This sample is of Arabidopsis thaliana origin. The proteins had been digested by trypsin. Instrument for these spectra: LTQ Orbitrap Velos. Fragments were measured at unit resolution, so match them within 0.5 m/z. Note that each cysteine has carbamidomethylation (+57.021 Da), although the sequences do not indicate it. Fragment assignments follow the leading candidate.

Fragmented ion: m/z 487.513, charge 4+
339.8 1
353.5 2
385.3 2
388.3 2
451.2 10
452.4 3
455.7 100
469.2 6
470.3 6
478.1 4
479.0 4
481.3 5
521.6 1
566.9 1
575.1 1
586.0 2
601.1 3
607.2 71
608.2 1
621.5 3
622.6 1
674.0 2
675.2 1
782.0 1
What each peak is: 586.0 = y11^2, 607.2 = y17^3, 621.5 = y12^2
Leading candidate: GAPEHLTAASKPSVSEPLR [90%]
Elemental formula: C84H139N25O28
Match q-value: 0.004
Order not fixed by the main ion series: G1-A2, P3-T7, A9-R19